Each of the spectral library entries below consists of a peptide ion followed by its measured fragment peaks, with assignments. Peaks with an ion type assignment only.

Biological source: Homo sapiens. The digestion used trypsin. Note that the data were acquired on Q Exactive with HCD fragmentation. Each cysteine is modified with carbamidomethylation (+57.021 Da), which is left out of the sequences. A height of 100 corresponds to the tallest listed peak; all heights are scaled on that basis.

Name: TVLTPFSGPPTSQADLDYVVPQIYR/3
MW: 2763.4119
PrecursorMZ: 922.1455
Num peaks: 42
101.071 3 Imm-Q
136.076 21 Imm-Y
173.128 19 a2
175.119 7 y1
187.143 2 int(LT-CO)
201.123 29 b2
215.139 10 int(LT)
216.098 3 int(SQ)
226.118 7 int(PQ)
229.117 3 int(DL)
235.144 3 int(YV-CO)
251.103 3 int(DY-CO)
263.139 3 int(YV)
279.098 3 int(DY)
296.160 2 int(PPT)
314.207 17 b3
332.160 3 int(PFS)
338.182 7 y2
338.692 8 y5++
339.200 7 int(PQI)
344.146 4 int(DLD)
389.183 2 int(PFSG)
397.245 7 b4-H2O
415.256 24 b4
451.271 4 y3
511.251 3 int(PPTSQ)
579.323 4 y4
676.377 100 y5
728.402 2 b7-H2O
746.411 3 b7
775.446 55 y6
785.416 5 b8-H2O
803.426 4 b8
874.514 41 y7
981.504 5 y17++
1037.577 26 y8
1098.582 3 b11
1152.604 27 y9
1167.599 2 b12-H2O
1265.684 5 y10
1380.711 7 y11
1451.753 4 y12
Estimated probability: 99%

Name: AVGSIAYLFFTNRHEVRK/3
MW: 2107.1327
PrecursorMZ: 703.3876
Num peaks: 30
120.081 3 Imm-F
129.102 26 y1-H2O
136.076 9 Imm-Y
143.118 86 a2
145.061 3 int(GS)
171.113 33 b2
228.135 8 b3
240.134 9 int(GSI-H2O)
258.145 6 int(GSI)
297.156 16 b4-H2O
315.166 8 b4
329.181 6 int(GSIA)
348.191 4 int(IAY)
402.282 16 y3
410.242 4 b5-H2O
667.360 11 y10++
668.377 6 y5
723.902 13 y11++
796.927 4 y12-NH3++
805.434 29 y12++
832.440 7 y13-NH3++
840.952 53 y13++
888.981 3 y14-NH3++
897.490 21 y14++
941.009 12 y15++
960.520 8 y16-H2O++
961.011 18 y16-NH3++
969.521 100 y16++
1022.551 3 y8-NH3
1316.687 4 y10-NH3
Estimated probability: 99%

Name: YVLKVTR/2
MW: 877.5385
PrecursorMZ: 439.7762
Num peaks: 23
112.087 2 Imm-R-NH3
136.076 72 Imm-Y
158.092 6 y1-NH3
175.119 13 y1
185.165 5 int(VL-CO)
213.160 1 int(VL)
235.144 75 a2
242.186 6 int(LK)
243.657 2 b4-H2O++
252.168 4 y4++
259.141 2 y2-NH3
263.139 22 b2
276.165 4 y2
308.710 10 y5++
341.255 2 int(VLK)
358.248 6 y6++
375.235 26 y3
486.308 2 b4-H2O
503.330 45 y4
598.403 1 y5-H2O
599.390 5 y5-NH3
616.414 100 y5
715.483 13 y6
Estimated probability: 99%

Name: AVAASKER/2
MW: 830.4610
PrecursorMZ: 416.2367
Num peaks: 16
115.086 8 int(AA-CO)
143.081 5 int(AA)
143.117 100 a2
171.112 40 b2
175.118 11 y1
216.133 3 int(SK)
242.149 10 b3
304.161 2 y2
432.253 3 y3
519.287 23 y4
573.293 1 y5-NH3
590.323 25 y5
643.351 3 y6-H2O
644.331 5 y6-NH3
661.360 81 y6
760.433 2 y7
Estimated probability: 99%

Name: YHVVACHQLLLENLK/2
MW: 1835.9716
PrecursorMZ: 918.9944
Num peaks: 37
110.071 17 Imm-H
129.102 11 y1-H2O
130.086 8 y1-NH3
136.076 4 Imm-Y
147.112 15 y1
209.139 4 int(HV-CO)
216.097 30 int(EN-CO)
237.133 5 int(HV)
244.091 3 int(EN)
260.196 9 y2
273.134 14 a2
301.128 100 b2
357.212 4 y3-NH3
374.237 9 y3
400.196 64 b3
499.265 11 b4
503.281 10 y4
570.302 7 b5
616.358 11 y5
723.359 5 b12-H2O++
729.452 8 y6
730.329 4 b6
839.393 3 a7
842.539 7 y7
867.395 3 b7
970.586 4 y8
995.435 3 b8
1107.643 7 y9
1108.544 7 b9
1221.614 10 b10
1267.685 8 y10
1334.692 5 b11
1335.696 5 b11 isotope
1338.718 14 y11
1437.784 16 y12
1536.846 12 y13
1577.765 4 b13
Estimated probability: 99%